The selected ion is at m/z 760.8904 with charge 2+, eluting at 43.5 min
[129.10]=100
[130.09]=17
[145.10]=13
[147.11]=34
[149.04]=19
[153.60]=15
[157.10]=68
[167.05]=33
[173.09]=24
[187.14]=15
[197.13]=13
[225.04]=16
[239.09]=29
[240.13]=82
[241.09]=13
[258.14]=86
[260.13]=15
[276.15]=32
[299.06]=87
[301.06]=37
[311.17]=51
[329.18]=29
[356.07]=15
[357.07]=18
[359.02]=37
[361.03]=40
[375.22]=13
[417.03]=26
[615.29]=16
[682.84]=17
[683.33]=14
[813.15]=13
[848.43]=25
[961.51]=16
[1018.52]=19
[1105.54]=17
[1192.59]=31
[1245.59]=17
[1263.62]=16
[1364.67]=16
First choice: (+43.01)-ITASSGLSKEEVEK 90%
Elemental formula: C63H109N17O26; Precursor mass error: -4.4 ppm; Matched intensity: 61%; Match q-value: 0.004; Residues whose order the peaks leave open: S8-E11
Fragment matches:
129.10	a1
130.09	y1-NH3
145.10	internal TA-CO
147.11	y1
157.10	b1
173.09	internal TA
240.13	b2-H2O
258.14	b2
276.15	y2
311.17	b3-H2O
329.18	b3
375.22	y3
615.29	y5-H2O
682.84	y13++
848.43	y7
961.51	y8
1018.52	y9
1105.54	y10
1192.59	y11
1263.62	y12
1364.67	y13

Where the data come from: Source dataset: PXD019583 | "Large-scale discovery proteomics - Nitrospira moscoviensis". This sample is of Nitrospira moscoviensis origin. Digestion of the proteins employed trypsin. Note that the instrument was Q Exactive.